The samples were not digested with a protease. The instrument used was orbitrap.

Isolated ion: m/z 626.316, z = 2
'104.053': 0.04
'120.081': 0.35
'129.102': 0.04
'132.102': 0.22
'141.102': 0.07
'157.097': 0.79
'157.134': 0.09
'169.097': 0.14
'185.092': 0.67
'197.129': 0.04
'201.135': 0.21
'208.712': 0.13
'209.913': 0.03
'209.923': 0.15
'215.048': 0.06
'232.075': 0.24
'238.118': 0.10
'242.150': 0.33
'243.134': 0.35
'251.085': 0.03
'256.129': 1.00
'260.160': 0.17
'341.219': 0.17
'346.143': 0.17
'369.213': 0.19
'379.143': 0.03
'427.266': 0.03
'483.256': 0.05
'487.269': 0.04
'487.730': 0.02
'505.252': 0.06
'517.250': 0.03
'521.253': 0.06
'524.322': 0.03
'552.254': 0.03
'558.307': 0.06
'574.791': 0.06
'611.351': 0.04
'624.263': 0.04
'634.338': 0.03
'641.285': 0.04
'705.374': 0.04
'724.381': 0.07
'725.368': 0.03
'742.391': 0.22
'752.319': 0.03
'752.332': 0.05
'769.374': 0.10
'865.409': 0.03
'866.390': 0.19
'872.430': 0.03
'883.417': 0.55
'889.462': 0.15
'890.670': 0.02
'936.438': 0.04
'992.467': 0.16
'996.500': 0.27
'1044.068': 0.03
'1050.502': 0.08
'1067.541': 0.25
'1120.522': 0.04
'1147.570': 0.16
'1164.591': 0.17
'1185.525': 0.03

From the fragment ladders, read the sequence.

With a charge of 2+, the precursor at m/z 626.316 amounts to 1250.617 Da as a neutral molecule.

y ions: C-terminus first, starting mass water plus a proton (19.018):
y1 132.102: +113.084 = L/I
y2 260.160: +128.058 = Q
y ion 641.285: +381.125 = an unread stretch
y ion 769.374: +128.089 = K
y ion 883.417: +114.043 = N
y ion 996.500: +113.083 = L/I
y ion 1067.541: +71.041 = A
y ion 1164.591: +97.050 = P
Intact peptide (MH+) less the final y ion: 87.03 = S

We read the b series from the N-terminus, starting from a proton (1.007):
b2 185.092: +184.085 = a gap that may be P + S (this step gives no order)
b3 256.129: +71.037 = A
b4 369.213: +113.084 = L/I
b5 483.256: +114.043 = N
b6 611.351: +128.095 = K
b7 742.391: +131.040 = M
b8 889.462: +147.071 = F
b9 992.467: +103.005 = C
b10 1120.522: +128.055 = Q
(MH+ - H2O) less the final b ion: 113.09 = L/I

Assigned peptide SPALNKMFCQL, theoretical mass 1250.615 Da. Telling L from I takes more than these masses.

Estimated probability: 0.99
Peaks accounted for: {"256.129": "b3", "157.097": "a2", "185.092": "b2", "883.417": "y7", "120.081": "immonium F", "243.134": "y2-NH3", "242.150": "y2-H2O", "996.500": "y8", "1067.541": "y9", "232.075": "internal CQ", "132.102": "y1", "742.391": "b7", "866.390": "y7-NH3", "369.213": "b4", "260.160": "y2", "1164.591": "y10", "341.219": "a4", "346.143": "y3-NH3", "992.467": "b9", "1147.570": "y10-NH3", "889.462": "b8", "169.097": "internal PA", "238.118": "b3-H2O", "769.374": "y6", "1050.502": "y9-NH3", "724.381": "b7-H2O", "141.102": "internal PA-CO", "521.253": "internal NKMF", "483.256": "b5", "641.285": "y5", "611.351": "b6", "487.269": "internal LNKM", "1120.522": "b10", "104.053": "immonium M", "251.085": "internal FC", "524.322": "internal PALNK", "725.368": "b7-NH3", "552.254": "b10-NH3^2", "427.266": "internal ALNK", "379.143": "internal FCQ", "872.430": "b8-NH3", "487.730": "b9-H2O^2"}